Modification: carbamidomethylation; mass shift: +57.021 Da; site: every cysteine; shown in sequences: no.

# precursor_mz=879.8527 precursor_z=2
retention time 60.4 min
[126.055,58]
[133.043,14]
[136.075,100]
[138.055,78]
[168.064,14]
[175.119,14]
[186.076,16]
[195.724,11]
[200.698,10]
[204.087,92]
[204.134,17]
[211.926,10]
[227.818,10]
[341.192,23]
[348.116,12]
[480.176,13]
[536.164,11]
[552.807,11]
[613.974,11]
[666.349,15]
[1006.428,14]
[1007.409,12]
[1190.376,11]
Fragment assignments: 204.13 y2 | 341.19 y3 | 1006.43 y8 | 480.18 b4 | 348.12 b3-H2O | 133.04 imm C(cam) | 136.08 imm Y
Best match: DSYNCICNNNYHGK (prob. 90%)
PTMs: only the fixed ones | Molecular formula: C71H103N23O26S2 | Calculated monoisotopic mass: 1757.6886 Da | Error: +1.3 ppm | Cleavages seen: 4 of 13 | Measured neutral mass: 1757.691 Da | Order not shown by the fragments: D1-N4, C5-I6, C7-Y11, G13-K14

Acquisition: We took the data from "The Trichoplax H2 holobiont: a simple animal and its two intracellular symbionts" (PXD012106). The sample material stems from Trichoplax sp. H2. Sample details: material: whole animals. Protease for the digest: trypsin. The instrument was Q Exactive, and the fragmentation method was HCD.